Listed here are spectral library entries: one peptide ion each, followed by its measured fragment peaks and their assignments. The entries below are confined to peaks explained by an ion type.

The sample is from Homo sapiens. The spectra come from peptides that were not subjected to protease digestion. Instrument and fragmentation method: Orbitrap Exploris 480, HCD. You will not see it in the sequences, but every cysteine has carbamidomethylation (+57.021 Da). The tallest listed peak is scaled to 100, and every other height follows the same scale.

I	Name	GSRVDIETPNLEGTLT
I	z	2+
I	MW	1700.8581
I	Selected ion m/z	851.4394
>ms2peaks
#1 159.08,12 = internal GT
#2 187.07,14 = internal EG
#3 212.10,38 = internal PN
#4 215.14,26 = y2-H2O
#5 233.15,26 = y2
#6 325.19,13 = internal PNL
#7 373.21,14 = y4-H2O
#8 454.23,22 = internal PNLE
#9 515.26,25 = b5
#10 535.27,16 = b10++
#11 591.81,31 = b11++
#12 628.34,18 = b6
#13 656.33,17 = b12++
#14 757.38,52 = b7
#15 814.41,17 = y15-NH3++
#16 830.43,16 = a8
#17 840.42,21 = b8-H2O
#18 844.45,12 = y8
#19 858.43,100 = b8
#20 1069.53,48 = b10
#21 1154.62,23 = a11
#22 1182.61,37 = b11
#23 1311.66,46 = b12
#24 1368.67,18 = b13
#25 1451.72,20 = b14-H2O
#26 1469.72,18 = b14
Probability: 99%

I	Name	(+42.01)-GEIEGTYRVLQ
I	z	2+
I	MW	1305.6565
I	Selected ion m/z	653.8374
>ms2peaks
#1 130.05,37 = y1-NH3
#2 136.08,80 = immonium Y
#3 147.08,46 = y1
#4 229.08,45 = b2
#5 243.13,15 = y2-NH3
#6 260.16,12 = y2
#7 314.17,28 = a3
#8 342.17,29 = b3
#9 471.21,5 = b4
#10 478.24,6 = internal GTYR
#11 515.33,8 = y4
#12 678.39,24 = y5
#13 779.44,15 = y6
#14 818.45,10 = y7-H2O
#15 836.46,100 = y7
#16 947.50,20 = y8-H2O
#17 965.50,89 = y8
#18 1019.52,13 = a9
#19 1047.52,14 = b9
#20 1132.60,13 = a10
#21 1160.60,11 = b10
Probability: 99%